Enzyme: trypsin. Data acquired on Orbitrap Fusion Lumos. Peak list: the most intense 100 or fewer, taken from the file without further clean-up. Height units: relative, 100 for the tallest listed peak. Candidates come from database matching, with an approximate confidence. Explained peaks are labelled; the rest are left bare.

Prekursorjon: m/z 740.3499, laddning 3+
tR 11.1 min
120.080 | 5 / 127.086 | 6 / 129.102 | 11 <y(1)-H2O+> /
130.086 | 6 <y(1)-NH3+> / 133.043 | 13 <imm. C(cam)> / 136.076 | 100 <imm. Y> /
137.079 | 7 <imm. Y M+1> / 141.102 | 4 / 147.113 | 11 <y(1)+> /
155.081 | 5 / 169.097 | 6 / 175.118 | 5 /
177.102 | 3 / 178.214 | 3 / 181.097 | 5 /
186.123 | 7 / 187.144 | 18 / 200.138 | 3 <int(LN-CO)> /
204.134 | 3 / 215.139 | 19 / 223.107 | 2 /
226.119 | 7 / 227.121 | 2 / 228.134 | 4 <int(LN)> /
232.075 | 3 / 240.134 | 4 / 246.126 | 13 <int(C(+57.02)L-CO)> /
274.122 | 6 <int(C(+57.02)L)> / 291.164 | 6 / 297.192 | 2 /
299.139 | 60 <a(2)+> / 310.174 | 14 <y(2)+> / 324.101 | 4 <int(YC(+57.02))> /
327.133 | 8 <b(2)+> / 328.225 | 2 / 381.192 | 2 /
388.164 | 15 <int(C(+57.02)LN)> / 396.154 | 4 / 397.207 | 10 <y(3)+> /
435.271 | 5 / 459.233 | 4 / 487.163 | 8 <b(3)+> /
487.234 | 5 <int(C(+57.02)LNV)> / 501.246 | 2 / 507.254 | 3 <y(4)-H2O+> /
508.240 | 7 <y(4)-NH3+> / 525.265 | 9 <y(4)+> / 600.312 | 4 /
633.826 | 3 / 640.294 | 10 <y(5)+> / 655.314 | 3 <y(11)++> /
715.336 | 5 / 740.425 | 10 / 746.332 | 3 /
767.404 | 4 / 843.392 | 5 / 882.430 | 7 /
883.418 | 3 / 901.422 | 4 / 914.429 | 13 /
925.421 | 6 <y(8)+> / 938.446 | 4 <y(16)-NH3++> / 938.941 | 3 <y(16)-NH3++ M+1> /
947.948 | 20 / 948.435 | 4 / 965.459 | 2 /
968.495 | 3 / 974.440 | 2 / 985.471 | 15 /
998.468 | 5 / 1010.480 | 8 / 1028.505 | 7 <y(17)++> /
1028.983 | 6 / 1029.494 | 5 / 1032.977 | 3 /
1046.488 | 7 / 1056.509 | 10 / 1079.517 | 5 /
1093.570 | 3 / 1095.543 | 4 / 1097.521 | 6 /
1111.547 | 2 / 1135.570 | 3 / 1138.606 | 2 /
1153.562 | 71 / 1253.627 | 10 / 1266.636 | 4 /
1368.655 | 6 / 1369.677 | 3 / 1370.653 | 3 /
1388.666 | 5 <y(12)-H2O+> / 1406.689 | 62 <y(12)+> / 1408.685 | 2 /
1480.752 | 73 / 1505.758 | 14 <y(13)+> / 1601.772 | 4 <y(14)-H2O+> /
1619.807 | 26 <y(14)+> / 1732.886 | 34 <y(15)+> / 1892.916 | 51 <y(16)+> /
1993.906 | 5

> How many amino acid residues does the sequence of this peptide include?
The peptide is 18 residues long.

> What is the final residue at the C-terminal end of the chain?
Lysine (K).

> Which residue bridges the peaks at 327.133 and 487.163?
Measured gap 160.030 versus residue mass 160.031: a match to cysteine (C) with carbamidomethylation.

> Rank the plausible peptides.
- YYC(+57.02)LNVPLRDGIDDQSYK - near certain, 99%

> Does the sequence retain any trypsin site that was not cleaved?
1 left uncut: after R9.